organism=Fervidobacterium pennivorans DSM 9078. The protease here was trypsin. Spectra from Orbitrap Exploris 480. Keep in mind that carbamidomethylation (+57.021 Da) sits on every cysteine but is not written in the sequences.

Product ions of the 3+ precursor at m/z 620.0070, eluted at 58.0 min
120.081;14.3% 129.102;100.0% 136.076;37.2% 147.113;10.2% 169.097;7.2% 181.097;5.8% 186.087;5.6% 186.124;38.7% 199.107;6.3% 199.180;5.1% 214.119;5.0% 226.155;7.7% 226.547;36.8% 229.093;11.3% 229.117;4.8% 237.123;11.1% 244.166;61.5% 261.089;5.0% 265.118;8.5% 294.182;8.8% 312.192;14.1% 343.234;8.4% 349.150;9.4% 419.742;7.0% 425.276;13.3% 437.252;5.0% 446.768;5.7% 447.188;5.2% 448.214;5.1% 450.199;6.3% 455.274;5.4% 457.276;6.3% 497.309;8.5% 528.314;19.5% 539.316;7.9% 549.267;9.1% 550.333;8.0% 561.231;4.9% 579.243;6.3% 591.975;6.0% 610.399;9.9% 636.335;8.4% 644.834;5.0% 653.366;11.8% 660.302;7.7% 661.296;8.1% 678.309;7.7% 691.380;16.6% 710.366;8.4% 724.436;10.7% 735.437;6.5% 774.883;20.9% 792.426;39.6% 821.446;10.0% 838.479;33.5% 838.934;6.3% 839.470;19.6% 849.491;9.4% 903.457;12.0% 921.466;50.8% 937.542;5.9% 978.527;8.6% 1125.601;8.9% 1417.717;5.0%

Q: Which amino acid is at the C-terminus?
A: Lysine, written K.

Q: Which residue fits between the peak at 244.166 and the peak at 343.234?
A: That is a gap of 99.068, so it matches valine (V) (residue mass 99.068).

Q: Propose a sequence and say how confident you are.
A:
1. GKPTLINNVETYANVPK: secure, 99%

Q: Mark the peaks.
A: 147.11 = y1 | 244.17 = y2 | 343.23 = y3 | 457.28 = y4 | 528.31 = y5 | 691.38 = y6 | 792.43 = y7 | 921.47 = y8 | 186.12 = b2 | 497.31 = b5 | 610.40 = b6 | 724.44 = b7 | 838.48 = b8 | 419.74 = b8 2+ | 937.54 = b9 | 129.10 = y1-H2O | 226.16 = y2-H2O | 903.46 = y8-H2O | 169.10 = b2-NH3 | 821.45 = b8-NH3 | 181.10 = int PT-H2O | 186.09 = int AN | 199.11 = int PT | 214.12 = int NV | 229.09 = int NN | 229.12 = int VE | 237.12 = int TY-CO | 265.12 = int TY | 294.18 = int PTL-H2O | 312.19 = int PTL | 349.15 = int YAN | 425.28 = int PTLI | 450.20 = int TYAN | 539.32 = int PTLIN | 653.37 = int PTLINN | 136.08 = Imm-Y

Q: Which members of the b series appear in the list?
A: b2, b5, b6, b7, b8 and b9.

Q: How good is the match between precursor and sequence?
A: Against the calculated m/z of 620.0071, the error is -0.2 ppm.